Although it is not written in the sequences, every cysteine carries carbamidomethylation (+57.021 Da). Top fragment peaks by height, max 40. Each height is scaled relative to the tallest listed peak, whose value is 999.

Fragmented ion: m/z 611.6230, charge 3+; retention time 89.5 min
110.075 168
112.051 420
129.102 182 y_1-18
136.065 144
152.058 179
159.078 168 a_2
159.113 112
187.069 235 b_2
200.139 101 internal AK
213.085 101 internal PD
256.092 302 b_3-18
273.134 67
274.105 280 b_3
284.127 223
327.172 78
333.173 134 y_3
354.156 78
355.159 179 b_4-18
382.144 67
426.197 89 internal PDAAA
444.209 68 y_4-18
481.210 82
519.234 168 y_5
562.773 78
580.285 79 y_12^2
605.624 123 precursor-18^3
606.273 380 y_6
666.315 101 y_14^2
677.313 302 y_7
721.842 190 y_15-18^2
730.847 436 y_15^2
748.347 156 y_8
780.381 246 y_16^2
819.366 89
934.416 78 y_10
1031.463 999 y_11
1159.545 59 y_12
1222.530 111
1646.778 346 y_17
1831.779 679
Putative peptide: DASVETAKPDAAASGEGEK [0.99]
Calculated monoisotopic mass: 1831.8436 Da; Mass error: +2.0 ppm; Explained intensity: 68%; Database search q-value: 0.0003; Stretches of unproven order: D1-A2, T6-A7, D10-A11, G15-E16, G17-K19

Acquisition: The sample comes from Arabidopsis thaliana. Proteins were subjected to digestion with trypsin. Data were collected on TripleTOF 5600.